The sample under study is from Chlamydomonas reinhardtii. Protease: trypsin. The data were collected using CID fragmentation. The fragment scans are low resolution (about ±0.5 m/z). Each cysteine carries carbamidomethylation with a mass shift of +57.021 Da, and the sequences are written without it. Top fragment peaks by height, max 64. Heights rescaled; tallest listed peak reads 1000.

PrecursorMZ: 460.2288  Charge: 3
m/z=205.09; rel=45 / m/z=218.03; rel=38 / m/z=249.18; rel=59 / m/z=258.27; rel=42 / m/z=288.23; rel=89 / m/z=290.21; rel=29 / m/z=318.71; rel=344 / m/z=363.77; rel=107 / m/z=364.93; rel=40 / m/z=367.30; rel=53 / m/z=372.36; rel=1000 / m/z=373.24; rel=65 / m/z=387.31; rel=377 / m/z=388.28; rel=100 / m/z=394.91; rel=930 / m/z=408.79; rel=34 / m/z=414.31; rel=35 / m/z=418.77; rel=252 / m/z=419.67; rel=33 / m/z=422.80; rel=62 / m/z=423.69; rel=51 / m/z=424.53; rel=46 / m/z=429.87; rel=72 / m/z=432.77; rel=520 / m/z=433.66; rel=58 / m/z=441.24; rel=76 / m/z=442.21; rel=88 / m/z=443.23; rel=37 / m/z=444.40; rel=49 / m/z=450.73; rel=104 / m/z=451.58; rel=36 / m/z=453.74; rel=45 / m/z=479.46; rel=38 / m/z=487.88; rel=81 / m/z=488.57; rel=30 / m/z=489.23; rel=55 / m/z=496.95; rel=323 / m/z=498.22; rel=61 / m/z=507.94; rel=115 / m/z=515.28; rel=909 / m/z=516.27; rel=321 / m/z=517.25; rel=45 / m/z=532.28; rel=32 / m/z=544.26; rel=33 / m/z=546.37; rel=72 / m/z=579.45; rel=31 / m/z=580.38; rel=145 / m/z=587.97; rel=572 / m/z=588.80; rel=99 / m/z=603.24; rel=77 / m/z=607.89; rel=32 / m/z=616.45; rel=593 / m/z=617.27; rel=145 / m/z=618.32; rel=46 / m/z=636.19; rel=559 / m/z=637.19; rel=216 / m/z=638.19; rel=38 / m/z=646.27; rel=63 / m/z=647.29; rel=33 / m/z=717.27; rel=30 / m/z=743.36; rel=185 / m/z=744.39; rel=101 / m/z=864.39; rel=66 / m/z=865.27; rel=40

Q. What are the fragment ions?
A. 372.36 [y6++]; 515.28 [y4]; 616.45 [y10++]; 587.97 [y9++]; 636.19 [b5]; 432.77 [b7++]; 387.31 [y3]; 318.71 [b5++]; 496.95 [b8++]; 516.27 [y4 isotope]; 637.19 [b5 isotope]; 743.36 [y6]; 507.94 [y8++]; 744.39 [y6 isotope]; 388.28 [y3 isotope]; 288.23 [y2]; 487.88 [b8-H2O++]; 429.87 [y7++]; 546.37 [b9++]; 864.39 [b7]; 646.27 [y5]; 498.22 [y4-NH3]; 367.30 [b6++]; 205.09 [b2]; 865.27 [b7 isotope]; 647.29 [y5 isotope]

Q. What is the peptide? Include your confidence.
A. FGCRDPMQVLR
Confidence in the match: 99%

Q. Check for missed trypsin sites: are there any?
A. 1, namely after R4.

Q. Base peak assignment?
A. At m/z 372.36: y6++, corresponding to the last 6 residues (PMQVLR), charge 2+.